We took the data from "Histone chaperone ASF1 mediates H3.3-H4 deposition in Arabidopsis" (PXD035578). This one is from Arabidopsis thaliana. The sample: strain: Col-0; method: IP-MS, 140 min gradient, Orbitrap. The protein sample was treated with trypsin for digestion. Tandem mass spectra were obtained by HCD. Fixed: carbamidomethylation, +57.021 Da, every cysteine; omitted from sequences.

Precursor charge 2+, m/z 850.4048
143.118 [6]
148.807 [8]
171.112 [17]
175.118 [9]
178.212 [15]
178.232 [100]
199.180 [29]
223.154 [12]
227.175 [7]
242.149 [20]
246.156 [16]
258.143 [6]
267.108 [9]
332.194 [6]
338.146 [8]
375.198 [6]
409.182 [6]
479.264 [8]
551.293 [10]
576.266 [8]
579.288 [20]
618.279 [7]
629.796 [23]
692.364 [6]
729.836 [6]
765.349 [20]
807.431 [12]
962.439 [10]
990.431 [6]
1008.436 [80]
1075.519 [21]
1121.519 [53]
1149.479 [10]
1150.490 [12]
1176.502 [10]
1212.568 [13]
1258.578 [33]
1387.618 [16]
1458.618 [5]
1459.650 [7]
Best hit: VAAAEHIS(+27.99)QFNEEAR (0.85)
Theoretical neutral mass: 1698.7962 Da
Error: -0.7 ppm
Backbone bonds with an ion: 11 of 14
From protein: WD-40 repeat-containing protein MSI4 (MSI4, O22607)
Protein positions: 137-151
Observed mass: 1698.795 Da
Order not shown by the fragments: V1-A2, S8-Q9, N11-E12
What each peak is:
y1	175.12
y2	246.16
y3	375.20
y5	618.28
y6	765.35
y8	1008.44
y9	1121.52
y10	1258.58
y10 2+	629.80
y11	1387.62
y12 2+	729.84
b2	171.11
b3	242.15
b6	579.29
b7	692.36
y8-H2O	990.43
a2	143.12
a6	551.29
int(EH)	267.11
int(AEH)	338.15
int(AAEH)	409.18